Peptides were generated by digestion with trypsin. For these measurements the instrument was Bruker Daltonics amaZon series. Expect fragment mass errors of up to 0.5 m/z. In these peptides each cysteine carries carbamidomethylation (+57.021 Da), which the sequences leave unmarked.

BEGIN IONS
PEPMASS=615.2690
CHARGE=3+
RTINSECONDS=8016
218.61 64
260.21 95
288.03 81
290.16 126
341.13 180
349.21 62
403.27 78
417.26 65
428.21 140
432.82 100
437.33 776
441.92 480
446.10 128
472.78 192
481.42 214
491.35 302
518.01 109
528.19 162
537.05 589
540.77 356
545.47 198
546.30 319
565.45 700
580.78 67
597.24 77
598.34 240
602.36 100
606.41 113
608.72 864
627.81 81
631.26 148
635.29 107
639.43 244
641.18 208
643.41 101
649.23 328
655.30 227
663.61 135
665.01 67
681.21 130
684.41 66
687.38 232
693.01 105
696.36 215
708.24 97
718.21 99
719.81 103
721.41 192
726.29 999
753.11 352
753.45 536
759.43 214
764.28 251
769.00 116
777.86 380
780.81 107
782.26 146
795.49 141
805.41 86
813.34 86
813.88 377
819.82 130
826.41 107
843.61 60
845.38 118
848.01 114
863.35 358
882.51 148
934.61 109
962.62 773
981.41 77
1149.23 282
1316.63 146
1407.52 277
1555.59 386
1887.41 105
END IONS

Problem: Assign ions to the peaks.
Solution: y2 at 290.16 | y3 at 437.33 | y4 at 565.45 | y5 at 696.36 | y6 at 753.45 | y7 at 882.51 | y7 2+ at 441.92 | y8 at 981.41 | y8 2+ at 491.35 | y9 2+ at 540.77 | y10 2+ at 598.34 | y11 2+ at 655.30 | y14 2+ at 813.34 | b6 at 649.23 | b7 at 764.28 | b8 at 863.35 | b9 at 962.62 | b10 2+ at 546.30 | b13 at 1407.52 | b14 2+ at 777.86 | b4-H2O at 417.26 | b8-H2O at 845.38 | b9-H2O 2+ at 472.78 | b14-H2O 2+ at 769.00 | b15-H2O 2+ at 826.41 | b6-H2O or b12-H2O 2+ at 631.26

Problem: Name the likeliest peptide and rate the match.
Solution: SMDTTLDVVEGMQFDR
Conf.: 99%

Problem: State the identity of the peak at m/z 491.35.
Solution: Identity of m/z 491.35: y8 2+ - the last 8 residues (VEGMQFDR), charge 2+.

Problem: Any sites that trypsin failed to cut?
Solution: There are none.

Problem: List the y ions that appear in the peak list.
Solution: y2, y3, y4, y5, y6, y7, y8, y9, y10, y11 and y14.

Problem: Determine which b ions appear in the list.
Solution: b6, b7, b8, b9, b10, b13 and b14.